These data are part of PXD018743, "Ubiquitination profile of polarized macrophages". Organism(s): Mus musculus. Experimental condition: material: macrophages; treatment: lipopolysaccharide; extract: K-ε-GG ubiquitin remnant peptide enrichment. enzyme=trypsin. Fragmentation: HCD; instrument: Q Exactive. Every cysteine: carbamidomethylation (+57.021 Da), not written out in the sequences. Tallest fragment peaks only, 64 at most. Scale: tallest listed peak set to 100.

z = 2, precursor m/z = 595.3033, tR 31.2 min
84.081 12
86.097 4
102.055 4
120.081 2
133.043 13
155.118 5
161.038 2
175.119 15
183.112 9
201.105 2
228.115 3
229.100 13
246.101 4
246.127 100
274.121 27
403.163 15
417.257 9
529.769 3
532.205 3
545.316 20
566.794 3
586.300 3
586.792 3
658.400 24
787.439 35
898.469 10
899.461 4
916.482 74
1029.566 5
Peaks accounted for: {"175.12": "y1", "417.26": "y2", "545.32": "y3", "658.40": "y4", "787.44": "y5", "916.48": "y6", "1029.57": "y7", "274.12": "b2", "403.16": "b3", "532.21": "b4", "898.47": "y6-H2O", "899.46": "y6-NH3", "133.04": "a1", "246.13": "a2", "586.30": "parent-H2O++", "586.79": "parent-NH3++", "86.10": "imm(L/I)", "102.06": "imm(E)"}
ID: CLEELQK(+114.04)R
Reliability: 99%
Theoretical neutral mass: 1188.5921 Da | Mass error: -0.0 ppm | Explained intensity: 86% | Cleavages seen: 7 of 7 | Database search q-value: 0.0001 | Observed mass: 1188.592 Da | Order not fixed by the main ion series: none